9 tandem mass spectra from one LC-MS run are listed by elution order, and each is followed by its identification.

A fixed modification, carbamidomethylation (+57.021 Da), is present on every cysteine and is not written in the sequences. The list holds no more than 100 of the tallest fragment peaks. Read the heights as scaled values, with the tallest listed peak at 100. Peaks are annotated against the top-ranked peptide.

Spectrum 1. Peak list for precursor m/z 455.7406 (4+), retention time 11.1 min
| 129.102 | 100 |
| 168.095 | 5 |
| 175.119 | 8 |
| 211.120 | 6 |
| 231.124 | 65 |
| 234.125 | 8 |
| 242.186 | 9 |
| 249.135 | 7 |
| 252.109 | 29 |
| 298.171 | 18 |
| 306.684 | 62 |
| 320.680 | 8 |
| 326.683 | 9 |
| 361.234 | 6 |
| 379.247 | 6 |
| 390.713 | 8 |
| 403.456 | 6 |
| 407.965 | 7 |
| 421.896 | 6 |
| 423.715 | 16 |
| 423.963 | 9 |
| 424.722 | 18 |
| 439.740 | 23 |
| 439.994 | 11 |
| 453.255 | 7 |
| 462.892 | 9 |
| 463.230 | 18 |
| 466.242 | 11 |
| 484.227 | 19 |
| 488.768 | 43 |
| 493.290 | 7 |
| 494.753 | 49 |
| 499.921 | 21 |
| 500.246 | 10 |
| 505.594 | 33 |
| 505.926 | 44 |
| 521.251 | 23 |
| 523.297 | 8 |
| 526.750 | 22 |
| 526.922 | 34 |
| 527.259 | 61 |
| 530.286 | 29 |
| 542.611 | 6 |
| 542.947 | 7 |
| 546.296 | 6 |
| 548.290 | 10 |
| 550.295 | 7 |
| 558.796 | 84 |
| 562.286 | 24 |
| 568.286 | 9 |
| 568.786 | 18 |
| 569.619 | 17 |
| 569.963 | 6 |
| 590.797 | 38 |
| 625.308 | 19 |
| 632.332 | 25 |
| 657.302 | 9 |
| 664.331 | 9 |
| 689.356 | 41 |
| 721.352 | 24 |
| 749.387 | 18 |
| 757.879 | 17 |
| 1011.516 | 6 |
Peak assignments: [(523.297, "y4"), (749.387, "y6 +PE"), (453.255, "y7²⁺ +R"), (488.768, "y8²⁺ +A"), (562.286, "y9²⁺ +M(+15.99)"), (590.797, "y10²⁺ +G"), (664.331, "y11²⁺ +F"), (721.352, "y12²⁺ +N"), (526.922, "y13³⁺ +H"), (569.619, "y14³⁺ +K"), (242.186, "b2 +LK"), (379.247, "b3 +H"), (493.290, "b4 +N"), (320.680, "b5²⁺ +F"), (129.102, "y1-H2O"), (530.286, "y9-CH4SO²⁺"), (558.796, "y10-CH4SO²⁺"), (632.332, "y11-CH4SO²⁺"), (689.356, "y12-CH4SO²⁺"), (361.234, "b3-H2O"), (439.740, "precursor-CH4SO⁴⁺"), (439.994, "precursor-CH4SO⁴⁺+i"), (527.259, "y13³⁺+i")]
Likeliest peptide: LKHNFGM(+15.99)ARPEGYRK
Probability correct: 99%

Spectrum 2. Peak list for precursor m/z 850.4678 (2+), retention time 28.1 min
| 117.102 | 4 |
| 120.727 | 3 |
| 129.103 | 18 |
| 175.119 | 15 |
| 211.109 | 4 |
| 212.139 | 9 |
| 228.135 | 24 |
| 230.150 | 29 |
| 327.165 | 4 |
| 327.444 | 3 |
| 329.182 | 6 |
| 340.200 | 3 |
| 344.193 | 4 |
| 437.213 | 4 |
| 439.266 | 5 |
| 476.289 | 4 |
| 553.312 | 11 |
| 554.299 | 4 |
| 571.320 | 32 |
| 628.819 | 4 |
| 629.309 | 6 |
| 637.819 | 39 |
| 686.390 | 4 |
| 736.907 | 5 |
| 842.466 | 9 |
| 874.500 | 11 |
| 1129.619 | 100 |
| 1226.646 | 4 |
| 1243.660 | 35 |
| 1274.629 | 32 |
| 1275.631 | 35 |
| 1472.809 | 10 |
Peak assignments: [(175.119, "y1 +R"), (476.289, "y4 +SLT"), (874.500, "y8"), (1129.619, "y11 +PSA"), (1243.660, "y12 +N"), (686.390, "y13²⁺ +K"), (1472.809, "y14 +T"), (736.907, "y14²⁺"), (228.135, "b2 +VQ"), (329.182, "b3 +T"), (571.320, "b5 +KN"), (1226.646, "y12-NH3"), (211.109, "b2-NH3"), (439.266, "b4-H2O"), (553.312, "b5-H2O"), (554.299, "b5-NH3"), (212.139, "TK-H2O internal"), (230.150, "TK internal"), (340.200, "KNP internal"), (344.193, "TKN internal")]
Likeliest peptide: VQTKNPSAGEVISLTR
Probability correct: 90%

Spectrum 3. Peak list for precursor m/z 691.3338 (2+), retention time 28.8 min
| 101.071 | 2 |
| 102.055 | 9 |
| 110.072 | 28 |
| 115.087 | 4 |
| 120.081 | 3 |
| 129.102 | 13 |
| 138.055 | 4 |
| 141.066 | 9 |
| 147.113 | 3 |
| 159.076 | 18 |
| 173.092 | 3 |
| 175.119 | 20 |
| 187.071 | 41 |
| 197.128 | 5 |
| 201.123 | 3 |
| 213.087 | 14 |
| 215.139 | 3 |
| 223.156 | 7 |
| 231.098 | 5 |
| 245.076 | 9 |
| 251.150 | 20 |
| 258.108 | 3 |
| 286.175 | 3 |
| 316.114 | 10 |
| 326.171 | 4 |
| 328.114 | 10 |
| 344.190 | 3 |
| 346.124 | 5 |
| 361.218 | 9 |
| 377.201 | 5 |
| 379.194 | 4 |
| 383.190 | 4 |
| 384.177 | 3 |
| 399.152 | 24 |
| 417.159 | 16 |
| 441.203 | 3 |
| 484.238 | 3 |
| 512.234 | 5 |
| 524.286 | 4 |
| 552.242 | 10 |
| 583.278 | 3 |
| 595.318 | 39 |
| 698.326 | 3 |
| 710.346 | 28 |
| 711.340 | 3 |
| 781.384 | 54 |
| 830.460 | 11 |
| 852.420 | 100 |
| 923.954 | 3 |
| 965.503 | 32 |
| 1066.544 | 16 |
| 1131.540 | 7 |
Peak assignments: [(175.119, "y1 +R"), (361.218, "y3 +SV"), (524.286, "y4 +Y"), (595.318, "y5 +A"), (710.346, "y6 +D"), (781.384, "y7 +A"), (852.420, "y8 +A"), (965.503, "y9 +L"), (1066.544, "y10 +T"), (187.071, "b2 +AD"), (316.114, "b3 +E"), (417.159, "b4 +T"), (344.190, "y3-NH3"), (399.152, "b4-H2O"), (512.234, "b5-H2O"), (583.278, "b6-H2O"), (159.076, "a2"), (197.128, "TL-H2O internal"), (213.087, "ET-H2O internal"), (215.139, "TL internal"), (231.098, "ET internal"), (245.076, "DE internal"), (258.108, "AAD internal"), (286.175, "TLA internal"), (328.114, "DET-H2O internal"), (346.124, "DET internal"), (102.055, "E immonium")]
Likeliest peptide: ADETLAADAYSVR
Probability correct: 99%

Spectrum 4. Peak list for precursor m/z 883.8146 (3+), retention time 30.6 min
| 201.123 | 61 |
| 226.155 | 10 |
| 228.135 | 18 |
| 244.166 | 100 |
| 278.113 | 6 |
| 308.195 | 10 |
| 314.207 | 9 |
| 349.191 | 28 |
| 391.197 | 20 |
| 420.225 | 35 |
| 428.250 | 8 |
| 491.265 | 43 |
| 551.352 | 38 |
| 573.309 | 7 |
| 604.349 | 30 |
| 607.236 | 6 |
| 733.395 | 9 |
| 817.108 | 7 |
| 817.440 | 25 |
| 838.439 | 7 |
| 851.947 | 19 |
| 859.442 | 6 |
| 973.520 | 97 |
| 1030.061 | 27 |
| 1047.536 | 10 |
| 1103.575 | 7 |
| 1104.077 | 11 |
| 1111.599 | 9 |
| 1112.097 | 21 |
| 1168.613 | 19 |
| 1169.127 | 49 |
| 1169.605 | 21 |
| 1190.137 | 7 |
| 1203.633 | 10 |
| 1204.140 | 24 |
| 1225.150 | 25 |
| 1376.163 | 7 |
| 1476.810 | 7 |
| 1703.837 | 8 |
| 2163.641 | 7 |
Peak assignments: [(244.166, "y2 +PK"), (551.352, "y5 +PPI"), (1476.810, "y14"), (973.520, "y18²⁺"), (1030.061, "y19²⁺ +L"), (1111.599, "y20²⁺ +Y"), (1168.613, "y21²⁺ +N"), (1225.150, "y22²⁺ +I"), (817.108, "y22³⁺"), (201.123, "b2 +TV"), (314.207, "b3 +I"), (428.250, "b4 +N"), (1203.633, "b22²⁺"), (226.155, "y2-H2O"), (573.309, "b5-H2O"), (228.135, "IN internal"), (278.113, "NY internal"), (308.195, "PPI internal"), (391.197, "INY internal"), (1112.097, "y20²⁺+i"), (1204.140, "b22²⁺+i")]
Likeliest peptide: TVINYLPEKDRPAGEKDATPPIPK
Probability correct: 90%

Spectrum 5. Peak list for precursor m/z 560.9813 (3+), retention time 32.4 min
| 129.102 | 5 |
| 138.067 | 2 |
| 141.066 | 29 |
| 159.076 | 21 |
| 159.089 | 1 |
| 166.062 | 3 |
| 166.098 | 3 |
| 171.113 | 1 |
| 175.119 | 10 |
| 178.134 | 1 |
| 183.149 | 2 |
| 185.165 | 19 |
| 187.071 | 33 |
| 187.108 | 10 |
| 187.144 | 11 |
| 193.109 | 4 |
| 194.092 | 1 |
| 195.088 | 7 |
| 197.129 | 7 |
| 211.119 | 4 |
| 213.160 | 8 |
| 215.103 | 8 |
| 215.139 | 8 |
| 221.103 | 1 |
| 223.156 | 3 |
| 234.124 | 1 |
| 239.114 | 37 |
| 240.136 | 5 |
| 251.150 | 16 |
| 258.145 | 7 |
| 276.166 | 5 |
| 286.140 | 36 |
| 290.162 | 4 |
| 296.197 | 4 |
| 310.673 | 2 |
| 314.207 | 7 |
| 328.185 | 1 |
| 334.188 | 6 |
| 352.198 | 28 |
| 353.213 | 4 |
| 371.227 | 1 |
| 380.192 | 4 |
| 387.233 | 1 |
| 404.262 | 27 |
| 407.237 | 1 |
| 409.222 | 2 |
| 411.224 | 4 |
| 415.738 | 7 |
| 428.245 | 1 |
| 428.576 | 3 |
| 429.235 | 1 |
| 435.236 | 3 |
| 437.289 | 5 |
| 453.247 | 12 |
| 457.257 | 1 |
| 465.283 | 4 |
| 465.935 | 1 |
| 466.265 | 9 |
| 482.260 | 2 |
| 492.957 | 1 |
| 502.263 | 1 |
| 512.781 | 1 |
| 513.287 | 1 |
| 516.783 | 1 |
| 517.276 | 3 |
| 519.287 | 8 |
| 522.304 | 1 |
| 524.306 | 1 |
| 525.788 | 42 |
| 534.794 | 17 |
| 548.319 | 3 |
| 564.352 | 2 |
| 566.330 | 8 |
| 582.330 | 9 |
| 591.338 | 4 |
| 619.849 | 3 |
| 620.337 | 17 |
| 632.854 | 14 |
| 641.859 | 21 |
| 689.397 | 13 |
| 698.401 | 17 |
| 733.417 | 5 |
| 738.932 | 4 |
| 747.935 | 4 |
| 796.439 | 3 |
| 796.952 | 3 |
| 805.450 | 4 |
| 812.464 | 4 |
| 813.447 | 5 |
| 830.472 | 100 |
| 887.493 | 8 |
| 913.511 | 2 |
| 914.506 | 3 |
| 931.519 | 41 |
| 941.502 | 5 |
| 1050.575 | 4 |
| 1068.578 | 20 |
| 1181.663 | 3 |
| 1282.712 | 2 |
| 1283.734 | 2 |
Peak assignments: [(175.119, "y1 +R"), (276.166, "y2 +T"), (404.262, "y3 +K"), (519.287, "y4 +D"), (620.337, "y5 +T"), (310.673, "y5²⁺"), (733.417, "y6 +L"), (830.472, "y7 +P"), (415.738, "y7²⁺"), (931.519, "y8 +T"), (466.265, "y8²⁺"), (1068.578, "y9 +H"), (534.794, "y9²⁺"), (1181.663, "y10 +L"), (591.338, "y10²⁺"), (1282.712, "y11 +T"), (641.859, "y11²⁺"), (698.401, "y12²⁺ +I"), (465.935, "y12³⁺"), (747.935, "y13²⁺ +V"), (805.450, "y14²⁺ +D"), (187.071, "b2 +AD"), (286.140, "b3 +V"), (387.233, "y3-NH3"), (502.263, "y4-NH3"), (812.464, "y7-H2O"), (813.447, "y7-NH3"), (913.511, "y8-H2O"), (457.257, "y8-H2O²⁺"), (1050.575, "y9-H2O"), (525.788, "y9-H2O²⁺"), (582.330, "y10-H2O²⁺"), (632.854, "y11-H2O²⁺"), (689.397, "y12-H2O²⁺"), (738.932, "y13-H2O²⁺"), (796.439, "y14-H2O²⁺"), (482.260, "b5-H2O"), (159.076, "a2"), (258.145, "a3"), (185.165, "VI-CO internal"), (187.108, "DV-CO internal"), (187.144, "IT-CO internal"), (197.129, "IT-H2O internal"), (211.119, "HT-CO internal"), (213.160, "VI internal"), (215.103, "DV internal"), (215.139, "IT internal"), (221.103, "HT-H2O internal"), (223.156, "LH-CO internal"), (239.114, "HT internal"), (251.150, "LH internal"), (296.197, "VIT-H2O internal"), (314.207, "VIT internal"), (328.185, "DVI internal"), (334.188, "TLH-H2O internal"), (352.198, "TLH internal"), (429.235, "DVIT internal"), (453.247, "TLHT internal"), (465.283, "ITLH internal")]
Likeliest peptide: ADVITLHTPLTDKTR
Probability correct: 99%

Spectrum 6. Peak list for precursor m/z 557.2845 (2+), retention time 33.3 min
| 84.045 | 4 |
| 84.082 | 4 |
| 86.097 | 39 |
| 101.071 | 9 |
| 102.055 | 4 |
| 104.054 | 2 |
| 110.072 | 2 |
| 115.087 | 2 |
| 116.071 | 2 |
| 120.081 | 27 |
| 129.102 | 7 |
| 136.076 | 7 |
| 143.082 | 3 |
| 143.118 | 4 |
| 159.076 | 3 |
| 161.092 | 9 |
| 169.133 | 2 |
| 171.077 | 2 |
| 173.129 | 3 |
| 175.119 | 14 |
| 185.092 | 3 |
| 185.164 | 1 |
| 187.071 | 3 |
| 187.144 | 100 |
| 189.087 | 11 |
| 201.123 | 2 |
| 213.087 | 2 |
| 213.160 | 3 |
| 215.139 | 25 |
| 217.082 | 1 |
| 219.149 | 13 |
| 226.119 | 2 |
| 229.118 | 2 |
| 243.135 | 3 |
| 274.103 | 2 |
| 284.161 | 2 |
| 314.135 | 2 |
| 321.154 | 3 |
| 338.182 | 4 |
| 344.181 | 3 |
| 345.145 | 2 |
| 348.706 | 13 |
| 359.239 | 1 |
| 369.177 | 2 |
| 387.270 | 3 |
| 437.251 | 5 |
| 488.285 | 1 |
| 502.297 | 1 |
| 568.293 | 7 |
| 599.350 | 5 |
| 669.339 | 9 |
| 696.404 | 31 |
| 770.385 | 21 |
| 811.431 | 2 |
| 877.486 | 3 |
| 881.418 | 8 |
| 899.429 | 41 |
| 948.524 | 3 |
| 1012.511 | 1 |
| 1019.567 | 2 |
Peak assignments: [(175.119, "y1 +R"), (338.182, "y2 +Y"), (437.251, "y3 +V"), (568.293, "y4 +M"), (669.339, "y5 +T"), (770.385, "y6 +T"), (899.429, "y7 +E"), (1012.511, "y8 +L"), (215.139, "b2 +TL"), (344.181, "b3 +E"), (321.154, "y2-NH3"), (881.418, "y7-H2O"), (187.144, "a2"), (243.135, "LE internal"), (84.045, "E-H2O immonium"), (86.097, "L/I immonium"), (102.055, "E immonium"), (104.054, "M immonium"), (136.076, "Y immonium")]
Likeliest peptide: TLETTMVYR
Probability correct: 99%
Looks chimeric with: FVDASEAAFNKELAR [z=3] - y3 359.239, y4 488.285, y7 877.486, y8 948.524, y9 1019.567

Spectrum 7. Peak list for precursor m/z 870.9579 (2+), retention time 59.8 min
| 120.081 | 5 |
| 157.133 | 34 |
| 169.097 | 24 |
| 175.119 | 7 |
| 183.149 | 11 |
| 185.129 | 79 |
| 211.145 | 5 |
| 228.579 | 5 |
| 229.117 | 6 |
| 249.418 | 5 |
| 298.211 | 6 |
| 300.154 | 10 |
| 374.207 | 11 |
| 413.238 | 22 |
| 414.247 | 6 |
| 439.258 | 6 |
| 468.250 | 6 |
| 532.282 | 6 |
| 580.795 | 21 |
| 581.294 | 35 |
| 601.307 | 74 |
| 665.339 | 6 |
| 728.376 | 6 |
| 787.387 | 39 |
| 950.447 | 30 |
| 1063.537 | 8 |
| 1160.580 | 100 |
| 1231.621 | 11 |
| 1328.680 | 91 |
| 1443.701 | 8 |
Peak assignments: [(175.119, "y1 +R"), (601.307, "y7"), (787.387, "y8 +W"), (950.447, "y9 +Y"), (1063.537, "y10 +L"), (1160.580, "y11 +P"), (580.795, "y11²⁺"), (1231.621, "y12 +A"), (1328.680, "y13 +P"), (1443.701, "y14 +D"), (185.129, "b2 +LA"), (298.211, "b3 +L"), (413.238, "b4 +D"), (157.133, "a2"), (169.097, "PA internal"), (183.149, "PL-CO internal"), (211.145, "PL internal"), (229.117, "LD internal"), (300.154, "ALD internal"), (374.207, "PLY internal"), (728.376, "PAPLYW internal")]
Likeliest peptide: LALDPAPLYWPAGSGGR
Probability correct: 99%

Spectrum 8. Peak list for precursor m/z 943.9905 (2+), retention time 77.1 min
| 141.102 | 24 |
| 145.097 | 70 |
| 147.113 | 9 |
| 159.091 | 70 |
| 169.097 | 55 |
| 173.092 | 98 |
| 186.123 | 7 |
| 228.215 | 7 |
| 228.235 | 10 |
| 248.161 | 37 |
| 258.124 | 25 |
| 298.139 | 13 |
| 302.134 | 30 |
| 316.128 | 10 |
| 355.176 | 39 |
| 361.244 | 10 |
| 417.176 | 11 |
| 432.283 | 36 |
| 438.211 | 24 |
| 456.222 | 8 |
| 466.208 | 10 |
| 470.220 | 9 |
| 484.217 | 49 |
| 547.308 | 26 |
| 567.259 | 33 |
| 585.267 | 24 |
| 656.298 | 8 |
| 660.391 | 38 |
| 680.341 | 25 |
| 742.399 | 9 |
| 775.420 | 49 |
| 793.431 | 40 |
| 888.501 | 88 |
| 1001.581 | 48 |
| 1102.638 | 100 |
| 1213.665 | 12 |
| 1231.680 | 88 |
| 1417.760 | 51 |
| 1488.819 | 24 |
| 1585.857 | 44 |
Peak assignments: [(147.113, "y1 +K"), (248.161, "y2 +T"), (361.244, "y3 +L"), (432.283, "y4 +A"), (547.308, "y5 +D"), (660.391, "y6 +I"), (775.420, "y7 +D"), (888.501, "y8 +L"), (1001.581, "y9 +I"), (1102.638, "y10 +T"), (1231.680, "y11 +E"), (1417.760, "y12 +W"), (1488.819, "y13 +A"), (1585.857, "y14 +P"), (793.431, "y14²⁺"), (173.092, "b2 +TA"), (302.134, "b3 +E"), (470.220, "b5 +PA"), (656.298, "b6 +W"), (1213.665, "y11-H2O"), (145.097, "a2"), (141.102, "PA-CO internal"), (169.097, "PA internal"), (258.124, "AW internal"), (298.139, "AEP internal"), (316.128, "WE internal"), (355.176, "PAW internal"), (417.176, "WET internal"), (484.217, "EPAW internal"), (585.267, "PAWET internal"), (159.091, "W immonium")]
Likeliest peptide: TAEPAWETILDIDALTK
Probability correct: 99%

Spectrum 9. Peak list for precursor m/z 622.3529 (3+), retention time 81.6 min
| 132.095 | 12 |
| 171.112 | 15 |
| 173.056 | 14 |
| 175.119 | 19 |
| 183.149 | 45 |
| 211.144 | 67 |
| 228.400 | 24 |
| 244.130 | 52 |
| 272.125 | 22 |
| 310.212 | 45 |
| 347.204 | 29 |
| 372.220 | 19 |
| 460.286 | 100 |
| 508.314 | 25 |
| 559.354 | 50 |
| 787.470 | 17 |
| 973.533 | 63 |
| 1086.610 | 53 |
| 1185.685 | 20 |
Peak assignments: [(175.119, "y1 +R"), (347.204, "y3 +TA"), (460.286, "y4 +L"), (559.354, "y5 +V"), (787.470, "y7 +DL"), (973.533, "y9 +GE"), (1086.610, "y10 +L"), (1185.685, "y11 +V"), (173.056, "b2 +DG"), (272.125, "b3 +V"), (244.130, "a3"), (171.112, "LG internal"), (183.149, "PL-CO internal"), (211.144, "PL internal"), (310.212, "PLV internal"), (508.314, "PTPLV internal")]
Likeliest peptide: DGVPTPLVLGEDLVLTAR
Probability correct: 99%

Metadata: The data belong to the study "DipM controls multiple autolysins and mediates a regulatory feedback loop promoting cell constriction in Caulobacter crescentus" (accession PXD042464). The origin of the sample is Caulobacter vibrioides. Sample conditions: strain: NA1000 derivative; material: cells; extract: anti-FLAG co-immunoprecipitation after formaldehyde crosslinking. Protease for the digest: trypsin. Fragmentation: HCD; instrument: Q Exactive Plus.